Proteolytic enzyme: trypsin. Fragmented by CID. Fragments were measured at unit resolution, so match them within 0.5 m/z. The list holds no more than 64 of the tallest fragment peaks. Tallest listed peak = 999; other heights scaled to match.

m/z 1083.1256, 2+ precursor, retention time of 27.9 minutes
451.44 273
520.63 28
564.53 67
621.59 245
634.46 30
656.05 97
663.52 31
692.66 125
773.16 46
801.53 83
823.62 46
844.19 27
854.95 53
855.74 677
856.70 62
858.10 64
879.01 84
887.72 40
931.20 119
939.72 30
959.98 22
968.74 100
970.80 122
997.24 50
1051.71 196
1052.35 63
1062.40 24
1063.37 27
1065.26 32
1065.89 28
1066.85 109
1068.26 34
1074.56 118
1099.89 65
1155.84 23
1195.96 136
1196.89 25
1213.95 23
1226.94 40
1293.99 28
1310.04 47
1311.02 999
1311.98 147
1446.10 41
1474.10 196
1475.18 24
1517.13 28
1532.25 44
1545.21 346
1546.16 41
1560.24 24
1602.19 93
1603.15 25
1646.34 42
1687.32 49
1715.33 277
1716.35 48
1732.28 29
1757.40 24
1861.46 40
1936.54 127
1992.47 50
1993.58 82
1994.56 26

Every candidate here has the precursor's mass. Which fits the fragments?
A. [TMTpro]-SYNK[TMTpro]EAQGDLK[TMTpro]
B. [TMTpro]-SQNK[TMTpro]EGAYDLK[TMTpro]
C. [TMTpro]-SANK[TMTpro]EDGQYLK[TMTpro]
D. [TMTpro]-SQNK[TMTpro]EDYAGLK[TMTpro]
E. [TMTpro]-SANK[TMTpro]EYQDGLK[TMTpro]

[TMTpro]-SQNK[TMTpro]EDYAGLK[TMTpro], choice D. b and y ions that find a matching peak: 7 for A, 16 for B, 10 for C, 24 for D and 10 for E.

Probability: 0.99
Peak assignments: b6 (1311.02) | y5 (855.74) | b8 (1545.21) | b10 (1715.33) | y1 (451.44) | y3 (621.59) | b7 (1474.10) | b6 isotope (1311.98) | b5 (1195.96) | y4 (692.66) | y6 (970.80) | precursor-H2O++ (1074.56) | b4 (1066.85) | b6++ (656.05) | b9 (1602.19) | b9++ (801.53) | y2 (564.53) | y7 (1099.89) | y5 isotope (856.70) | b10 isotope (1716.35) | y9++ (823.62) | y8 (1532.25) | y9 (1646.34) | b8 isotope (1546.16) | a7 (1446.10) | y10++ (887.72) | b3 (634.46) | a8 (1517.13) | b6-NH3 (1293.99) | b2 (520.63) | b9 isotope (1603.15) | b5 isotope (1196.89) | b7 isotope (1475.18)